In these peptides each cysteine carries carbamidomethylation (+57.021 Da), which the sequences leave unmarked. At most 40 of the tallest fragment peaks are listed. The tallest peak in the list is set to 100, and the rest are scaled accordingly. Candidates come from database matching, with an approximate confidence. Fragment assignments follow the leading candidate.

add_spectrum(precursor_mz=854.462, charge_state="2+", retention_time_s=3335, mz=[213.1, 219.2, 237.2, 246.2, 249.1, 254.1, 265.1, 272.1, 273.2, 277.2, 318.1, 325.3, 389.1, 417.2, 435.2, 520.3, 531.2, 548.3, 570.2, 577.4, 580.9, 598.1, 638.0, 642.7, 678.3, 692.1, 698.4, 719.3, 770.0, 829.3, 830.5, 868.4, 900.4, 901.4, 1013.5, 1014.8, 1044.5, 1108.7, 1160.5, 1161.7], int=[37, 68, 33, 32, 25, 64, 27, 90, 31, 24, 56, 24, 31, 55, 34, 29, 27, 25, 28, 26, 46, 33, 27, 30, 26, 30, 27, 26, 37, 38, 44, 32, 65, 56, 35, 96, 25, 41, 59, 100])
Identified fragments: 246.2 y2; 254.1 b3-H2O; 272.1 b3; 417.2 b4-H2O; 435.2 b4; 520.3 a5; 531.2 b5-NH3; 548.3 b5; 577.4 y5; 580.9 y10(2+); 719.3 y12(2+); 829.3 y7; 900.4 y8; 1013.5 y9; 1160.5 y10
Proposed peptides:
- GLTYLFIAHDLSMVK 99%
PTMs: none
Calculated mass: 1706.9066 Da
Bonds covered: 8 of 14
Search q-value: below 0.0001
Protein match: Oligopeptide transport ATP-binding protein OppF (oppF, P24137)
Location: 201-215
Protein's organism: Bacillus subtilis

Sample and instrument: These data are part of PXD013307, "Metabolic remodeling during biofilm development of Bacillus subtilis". Species: Bacillus subtilis subsp. subtilis NCIB 3610 = ATCC 6051 = DSM 10. Time-resolved study of metabolic remodeling during pellicle biofilm development in Bacillus subtilis, combining metabolomics, transcriptomics and proteomics. Biofilm cells were sampled at time points from 8 to 32 hours of growth; these runs are proteomic analyses of late biofilm time points. Experimental condition: strain: NCIB 3610; material: pellicle biofilm cells; time: 32 h. Enzymatic digestion was performed using trypsin. For these spectra the fragmentation method was HCD. Expect fragment mass errors of up to 0.5 m/z.